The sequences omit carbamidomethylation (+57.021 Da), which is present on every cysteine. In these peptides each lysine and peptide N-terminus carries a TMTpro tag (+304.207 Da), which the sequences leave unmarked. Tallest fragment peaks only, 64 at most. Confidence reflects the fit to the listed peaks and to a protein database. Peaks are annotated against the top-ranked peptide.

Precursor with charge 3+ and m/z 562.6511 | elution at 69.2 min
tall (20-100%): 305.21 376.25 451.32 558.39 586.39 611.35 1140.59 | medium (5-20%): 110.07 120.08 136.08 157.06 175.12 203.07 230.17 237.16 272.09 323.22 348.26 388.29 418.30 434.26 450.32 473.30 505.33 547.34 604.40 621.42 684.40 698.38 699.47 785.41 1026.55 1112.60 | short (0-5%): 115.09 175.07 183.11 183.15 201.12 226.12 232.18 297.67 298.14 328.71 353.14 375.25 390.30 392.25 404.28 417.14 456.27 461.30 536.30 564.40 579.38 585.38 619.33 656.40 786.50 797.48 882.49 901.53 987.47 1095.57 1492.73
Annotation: 451.32 -> y1 +K; 611.35 -> y2 +C; 698.38 -> y3 +S; 785.41 -> y4 +S; 987.47 -> y6 +SD; 376.25 -> b1 +A; 473.30 -> b2 +P; 586.39 -> b3 +I; 699.47 -> b4 +L; 786.50 -> b5 +S; 901.53 -> b6 +D; 297.67 -> y2-NH3++; 348.26 -> a1; 558.39 -> a3; 157.06 -> internal SS-H2O; 175.07 -> internal SS; 183.11 -> internal LS-H2O; 201.12 -> internal LS; 203.07 -> internal SD; 305.21 -> cleaved tag
Interpretation: APILSDSSCK, 99%
Elemental formula: C60[13C]14H126N14[15N]4O23S | Error: -0.0 ppm | Cleavages seen: 9 of 9 | Protein's organism: Bos taurus | Neutral mass: 1684.931 Da | Residues whose order the peaks leave open: none

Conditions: Sample source (organism): Mus musculus. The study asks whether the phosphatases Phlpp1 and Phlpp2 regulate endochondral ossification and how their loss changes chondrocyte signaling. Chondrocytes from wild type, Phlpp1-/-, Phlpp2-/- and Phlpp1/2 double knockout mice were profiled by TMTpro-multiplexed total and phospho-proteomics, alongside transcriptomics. Recorded for this sample: material: chondrocytes; extract: total protein (unenriched); fraction: 10. Enzyme: trypsin. What were the spectra measured on? Orbitrap Fusion Lumos.